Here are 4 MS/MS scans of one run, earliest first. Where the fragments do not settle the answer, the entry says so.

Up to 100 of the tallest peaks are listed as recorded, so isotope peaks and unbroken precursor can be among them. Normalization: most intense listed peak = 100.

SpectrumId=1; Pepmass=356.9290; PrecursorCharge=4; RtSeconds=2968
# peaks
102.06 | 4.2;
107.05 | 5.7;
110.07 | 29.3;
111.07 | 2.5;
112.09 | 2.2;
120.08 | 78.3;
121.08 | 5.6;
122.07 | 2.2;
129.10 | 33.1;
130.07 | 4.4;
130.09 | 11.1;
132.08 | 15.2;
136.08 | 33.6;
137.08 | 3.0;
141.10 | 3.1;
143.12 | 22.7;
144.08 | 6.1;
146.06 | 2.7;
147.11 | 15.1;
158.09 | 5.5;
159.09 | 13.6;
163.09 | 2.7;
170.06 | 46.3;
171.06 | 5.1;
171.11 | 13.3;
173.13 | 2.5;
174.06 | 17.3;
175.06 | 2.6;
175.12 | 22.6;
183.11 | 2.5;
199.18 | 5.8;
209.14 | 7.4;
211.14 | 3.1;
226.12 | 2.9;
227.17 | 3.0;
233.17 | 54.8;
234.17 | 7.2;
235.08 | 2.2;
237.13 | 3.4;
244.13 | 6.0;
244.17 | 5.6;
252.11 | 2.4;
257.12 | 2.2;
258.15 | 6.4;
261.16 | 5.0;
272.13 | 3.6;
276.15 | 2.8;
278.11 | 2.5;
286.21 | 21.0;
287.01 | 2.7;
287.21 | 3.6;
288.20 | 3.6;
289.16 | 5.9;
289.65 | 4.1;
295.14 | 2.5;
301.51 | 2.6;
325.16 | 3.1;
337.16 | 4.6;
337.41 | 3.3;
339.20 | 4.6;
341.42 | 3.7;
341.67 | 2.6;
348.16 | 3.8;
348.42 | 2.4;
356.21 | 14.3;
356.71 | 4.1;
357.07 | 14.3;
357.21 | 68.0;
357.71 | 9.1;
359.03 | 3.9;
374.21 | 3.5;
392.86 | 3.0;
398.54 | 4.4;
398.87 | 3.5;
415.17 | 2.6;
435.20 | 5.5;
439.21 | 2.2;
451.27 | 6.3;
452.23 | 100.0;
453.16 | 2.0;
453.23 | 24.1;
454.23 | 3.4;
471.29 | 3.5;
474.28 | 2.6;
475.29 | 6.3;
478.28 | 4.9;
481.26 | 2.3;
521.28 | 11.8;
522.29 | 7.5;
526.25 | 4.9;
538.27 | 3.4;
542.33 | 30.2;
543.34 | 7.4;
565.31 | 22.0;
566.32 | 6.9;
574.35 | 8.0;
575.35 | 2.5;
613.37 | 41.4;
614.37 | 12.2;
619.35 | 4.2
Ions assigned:
y1 +K: 147.11
y2 +E: 276.15
y3 +Y: 439.21
y4 +S: 526.25
y7²⁺ +HIK[Carbamidomethyl]: 481.26
y8²⁺ +N: 538.27
y1-H2O: 129.10
y1-NH3: 130.09
y2-H2O: 258.15
y2-NH3²⁺: 130.07
imm(E): 102.06
imm(H): 110.07
imm(Y): 136.08
imm(W): 159.09
imm(H) M+1: 111.07
imm(Y) M+1: 137.08
Hits:
1) WYNHIK[Carbamidomethyl]SYEK (0.35)

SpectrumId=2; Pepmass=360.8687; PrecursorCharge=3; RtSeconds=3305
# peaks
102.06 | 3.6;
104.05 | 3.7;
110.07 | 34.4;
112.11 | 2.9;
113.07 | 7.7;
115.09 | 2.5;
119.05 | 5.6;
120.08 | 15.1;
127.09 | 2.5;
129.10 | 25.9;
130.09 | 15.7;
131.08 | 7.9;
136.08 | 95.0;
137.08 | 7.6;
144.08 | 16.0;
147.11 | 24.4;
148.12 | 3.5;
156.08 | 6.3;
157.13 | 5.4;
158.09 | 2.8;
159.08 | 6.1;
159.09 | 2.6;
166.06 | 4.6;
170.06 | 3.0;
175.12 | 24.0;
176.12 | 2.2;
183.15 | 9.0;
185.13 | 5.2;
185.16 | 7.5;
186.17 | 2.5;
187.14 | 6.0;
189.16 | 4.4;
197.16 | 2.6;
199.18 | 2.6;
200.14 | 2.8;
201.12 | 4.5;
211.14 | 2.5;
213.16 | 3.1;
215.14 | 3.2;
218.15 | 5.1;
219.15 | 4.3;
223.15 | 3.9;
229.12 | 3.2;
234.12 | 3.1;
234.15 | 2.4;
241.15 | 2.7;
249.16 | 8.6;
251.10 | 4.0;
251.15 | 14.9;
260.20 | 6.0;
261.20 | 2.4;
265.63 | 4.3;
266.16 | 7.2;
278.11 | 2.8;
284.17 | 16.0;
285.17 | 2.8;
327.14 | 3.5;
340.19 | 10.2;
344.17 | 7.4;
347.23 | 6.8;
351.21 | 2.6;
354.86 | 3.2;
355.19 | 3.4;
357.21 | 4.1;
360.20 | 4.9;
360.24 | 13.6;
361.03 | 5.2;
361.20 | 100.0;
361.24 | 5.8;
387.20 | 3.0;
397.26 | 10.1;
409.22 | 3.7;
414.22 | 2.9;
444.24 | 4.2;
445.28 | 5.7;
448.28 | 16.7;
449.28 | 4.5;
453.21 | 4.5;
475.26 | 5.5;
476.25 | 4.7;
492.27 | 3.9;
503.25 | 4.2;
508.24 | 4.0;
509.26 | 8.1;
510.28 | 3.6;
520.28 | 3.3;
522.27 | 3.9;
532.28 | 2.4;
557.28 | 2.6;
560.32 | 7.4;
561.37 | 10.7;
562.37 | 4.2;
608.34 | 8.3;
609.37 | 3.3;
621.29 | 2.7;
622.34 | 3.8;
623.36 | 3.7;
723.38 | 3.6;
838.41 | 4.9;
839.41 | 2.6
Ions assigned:
y1 +K: 147.11
y2 +H: 284.17
y3 +L: 397.26
y4 +Y: 560.32
y5 +Y: 723.38
y6 +D: 838.41
b3 +KLD: 357.21
b4 +Y: 520.28
y1-H2O: 129.10
y1-NH3: 130.09
y2-H2O: 266.16
b3-NH3: 340.19
b4-NH3: 503.25
p-NH3³⁺: 354.86
internal-YLH: 414.22
imm(H): 110.07
imm(Y): 136.08
imm(Y) M+1: 137.08
y1 M+1: 148.12
y2 M+1: 285.17
p-NH3³⁺ M+1: 355.19
y6 M+1: 839.41
Hits:
1) KLDYYLHK with an M+1 precursor (0.99)

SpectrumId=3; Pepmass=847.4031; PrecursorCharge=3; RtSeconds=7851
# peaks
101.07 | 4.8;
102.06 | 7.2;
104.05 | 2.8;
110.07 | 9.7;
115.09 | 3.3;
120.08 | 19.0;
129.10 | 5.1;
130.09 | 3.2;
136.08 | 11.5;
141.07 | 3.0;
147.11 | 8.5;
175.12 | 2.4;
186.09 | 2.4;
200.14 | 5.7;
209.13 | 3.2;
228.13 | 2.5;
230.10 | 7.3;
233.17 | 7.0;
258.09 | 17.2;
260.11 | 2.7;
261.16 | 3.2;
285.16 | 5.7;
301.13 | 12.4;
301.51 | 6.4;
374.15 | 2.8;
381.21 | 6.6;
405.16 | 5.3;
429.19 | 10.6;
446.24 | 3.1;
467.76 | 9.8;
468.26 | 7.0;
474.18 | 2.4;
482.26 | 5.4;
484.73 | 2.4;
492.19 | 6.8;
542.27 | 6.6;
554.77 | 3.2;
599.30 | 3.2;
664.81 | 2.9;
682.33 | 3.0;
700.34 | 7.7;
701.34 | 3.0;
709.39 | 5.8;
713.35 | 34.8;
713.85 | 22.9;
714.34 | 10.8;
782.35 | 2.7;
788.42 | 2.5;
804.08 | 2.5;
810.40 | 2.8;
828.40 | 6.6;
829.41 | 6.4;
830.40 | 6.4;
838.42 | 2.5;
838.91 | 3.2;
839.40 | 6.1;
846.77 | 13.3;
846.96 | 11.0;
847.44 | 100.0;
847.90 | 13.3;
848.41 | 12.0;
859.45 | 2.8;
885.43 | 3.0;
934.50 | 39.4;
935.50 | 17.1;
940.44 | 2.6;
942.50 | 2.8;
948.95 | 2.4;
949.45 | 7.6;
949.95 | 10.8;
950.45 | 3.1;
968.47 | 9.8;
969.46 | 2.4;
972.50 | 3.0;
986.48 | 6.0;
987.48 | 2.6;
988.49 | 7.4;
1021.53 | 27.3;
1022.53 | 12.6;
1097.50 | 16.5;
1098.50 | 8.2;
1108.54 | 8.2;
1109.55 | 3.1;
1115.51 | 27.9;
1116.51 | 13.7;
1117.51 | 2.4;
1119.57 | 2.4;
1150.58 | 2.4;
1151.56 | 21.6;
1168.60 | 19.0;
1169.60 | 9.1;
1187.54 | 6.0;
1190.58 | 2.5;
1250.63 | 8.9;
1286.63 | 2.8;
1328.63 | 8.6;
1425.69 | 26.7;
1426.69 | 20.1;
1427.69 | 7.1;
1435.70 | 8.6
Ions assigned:
y1 +K: 147.11
y3 +SF: 381.21
y4 +T: 482.26
y6 +NL: 709.39
y8 +PQ: 934.50
y8²⁺: 467.76
y9 +S: 1021.53
y10 +F: 1168.60
y11 +C[Carbamidomethyl]: 1328.63
y11²⁺: 664.81
y12 +P: 1425.69
y12²⁺: 713.35
b2 +YH: 301.13
b3 +Q: 429.19
b4 +L: 542.27
b5 +G: 599.30
b6 +T: 700.34
b7 +Q: 828.40
b8 +G: 885.43
b9 +T: 986.48
b10 +E: 1115.51
y1-H2O: 129.10
y1-NH3: 130.09
y10-H2O: 1150.58
b6-H2O: 682.33
b9-H2O: 968.47
b9-NH3: 969.46
b9-H2O²⁺: 484.73
b10-H2O: 1097.50
internal-QG: 186.09
internal-NL-CO: 200.14
internal-NL: 228.13
internal-PC[Carbamidomethyl]-CO: 230.10
internal-PC[Carbamidomethyl]: 258.09
internal-PC[Carbamidomethyl]F: 405.16
internal-PC[Carbamidomethyl]FS: 492.19
imm(Q): 101.07
imm(E): 102.06
imm(H): 110.07
imm(F): 120.08
imm(Y): 136.08
y8²⁺ M+1: 468.26
b6 M+1: 701.34
y12²⁺ M+1: 713.85
y12²⁺ M+2: 714.34
b7 M+1: 829.41
y8 M+1: 935.50
b9 M+1: 987.48
y9 M+1: 1022.53
b10-H2O M+1: 1098.50
b10 M+1: 1116.51
b10 M+2: 1117.51
y10 M+1: 1169.60
y12 M+1: 1426.69
y12 M+2: 1427.69
Hits:
1) YHQLGTQGTEPC[Carbamidomethyl]FSPQNLTSFK (0.99)

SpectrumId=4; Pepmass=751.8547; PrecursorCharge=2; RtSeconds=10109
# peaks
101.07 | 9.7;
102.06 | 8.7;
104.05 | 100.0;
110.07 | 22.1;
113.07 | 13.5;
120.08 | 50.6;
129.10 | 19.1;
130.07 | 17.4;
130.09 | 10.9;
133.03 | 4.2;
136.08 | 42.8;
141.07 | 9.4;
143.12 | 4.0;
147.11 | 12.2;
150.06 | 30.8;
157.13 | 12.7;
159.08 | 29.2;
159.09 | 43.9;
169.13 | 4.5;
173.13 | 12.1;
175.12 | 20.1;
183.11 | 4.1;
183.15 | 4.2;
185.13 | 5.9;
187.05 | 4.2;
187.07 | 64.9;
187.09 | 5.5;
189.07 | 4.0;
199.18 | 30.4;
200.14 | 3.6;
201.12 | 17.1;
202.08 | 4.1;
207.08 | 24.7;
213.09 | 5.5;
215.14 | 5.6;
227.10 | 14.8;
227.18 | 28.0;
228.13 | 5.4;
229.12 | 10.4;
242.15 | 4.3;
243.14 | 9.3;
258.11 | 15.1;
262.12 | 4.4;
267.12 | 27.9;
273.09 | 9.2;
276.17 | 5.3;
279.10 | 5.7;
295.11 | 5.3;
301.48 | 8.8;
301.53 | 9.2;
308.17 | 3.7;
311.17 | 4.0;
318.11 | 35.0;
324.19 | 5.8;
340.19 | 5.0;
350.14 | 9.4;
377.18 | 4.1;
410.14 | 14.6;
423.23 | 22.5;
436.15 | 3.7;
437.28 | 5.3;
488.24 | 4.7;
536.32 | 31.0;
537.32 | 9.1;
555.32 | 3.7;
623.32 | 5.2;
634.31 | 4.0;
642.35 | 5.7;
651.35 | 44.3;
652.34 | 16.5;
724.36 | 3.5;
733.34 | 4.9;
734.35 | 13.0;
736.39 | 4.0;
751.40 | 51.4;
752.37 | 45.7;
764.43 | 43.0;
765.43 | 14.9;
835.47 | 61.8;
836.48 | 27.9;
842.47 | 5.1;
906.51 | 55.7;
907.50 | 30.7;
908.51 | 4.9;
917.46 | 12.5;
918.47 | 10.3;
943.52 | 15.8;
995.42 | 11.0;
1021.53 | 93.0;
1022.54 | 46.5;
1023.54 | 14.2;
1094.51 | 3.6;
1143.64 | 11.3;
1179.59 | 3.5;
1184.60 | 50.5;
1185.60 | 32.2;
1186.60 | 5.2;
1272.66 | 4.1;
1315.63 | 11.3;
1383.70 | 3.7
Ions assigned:
y1 +R: 175.12
y2 +T: 276.17
y3 +F: 423.23
y4 +L: 536.32
y5 +D: 651.35
y6 +I: 764.43
y7 +A: 835.47
y8 +A: 906.51
y9 +D: 1021.53
y10 +Y: 1184.60
y11 +M: 1315.63
b2 +GE: 187.07
b3 +M: 318.11
y5-NH3: 634.31
a2: 159.08
internal-AI-CO: 157.13
internal-AI: 185.13
internal-ID-CO: 201.12
internal-ID: 229.12
internal-DAA: 258.11
internal-MY-CO: 267.12
internal-YD: 279.10
internal-MY: 295.11
internal-YDA: 350.14
internal-MYD: 410.14
imm(E): 102.06
imm(M): 104.05
imm(F): 120.08
imm(Y): 136.08
y4 M+1: 537.32
y6 M+1: 765.43
y7 M+1: 836.48
y8 M+1: 907.50
y8 M+2: 908.51
y9 M+1: 1022.54
y9 M+2: 1023.54
y10 M+1: 1185.60
y10 M+2: 1186.60
Hits:
1) GEMYDAAIDLFTR with an M+1 precursor (0.99)

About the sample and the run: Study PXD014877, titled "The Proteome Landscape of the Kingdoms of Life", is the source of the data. Sample conditions: organism: Gallus gallus; fraction: high-pH fraction 7. The digestion used trypsin. The instrument was Q Exactive, and the fragmentation method was HCD.